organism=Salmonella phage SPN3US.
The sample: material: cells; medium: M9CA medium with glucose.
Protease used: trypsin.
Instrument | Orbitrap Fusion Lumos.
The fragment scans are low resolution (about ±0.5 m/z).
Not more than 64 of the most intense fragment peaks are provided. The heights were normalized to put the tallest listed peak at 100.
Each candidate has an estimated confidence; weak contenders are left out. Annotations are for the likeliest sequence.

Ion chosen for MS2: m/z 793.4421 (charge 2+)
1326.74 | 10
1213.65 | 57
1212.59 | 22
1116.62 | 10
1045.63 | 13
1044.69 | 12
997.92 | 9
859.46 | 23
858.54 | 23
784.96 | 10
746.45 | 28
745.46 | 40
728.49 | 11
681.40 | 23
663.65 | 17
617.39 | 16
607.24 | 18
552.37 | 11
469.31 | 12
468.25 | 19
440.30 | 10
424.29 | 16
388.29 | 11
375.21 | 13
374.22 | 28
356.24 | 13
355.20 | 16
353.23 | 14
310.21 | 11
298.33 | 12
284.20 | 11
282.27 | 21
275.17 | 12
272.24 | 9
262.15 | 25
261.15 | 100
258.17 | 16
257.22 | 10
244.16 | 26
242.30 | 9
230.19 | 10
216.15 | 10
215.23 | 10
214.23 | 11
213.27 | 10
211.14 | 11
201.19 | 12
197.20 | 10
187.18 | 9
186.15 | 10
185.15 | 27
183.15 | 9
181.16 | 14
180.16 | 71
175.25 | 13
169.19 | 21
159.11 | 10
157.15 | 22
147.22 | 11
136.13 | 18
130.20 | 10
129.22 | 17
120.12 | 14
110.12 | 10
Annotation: 147.22 y1; 159.11 imm W; 257.22 y2-18; 258.17 y2-17; 261.15 b2; 275.17 y2; 374.22 b3; 388.29 y3; 617.39 y6; 663.65 y13^2+; 728.49 b6; 745.46 y8; 858.54 y9; 1044.69 y10; 1212.59 y12
Candidates, best first: {"LM[Oxidation]LPAWLGAGTALQK": 0.99}
PTMs: oxidation on M2 | Elemental formula: C73H120N18O19S | Mass error: -0.1 ppm | Cleavages seen: 9 of 14 | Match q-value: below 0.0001 | Residues the ladder does not order: L1-M2, P4-A5, G8-A9, G10-A12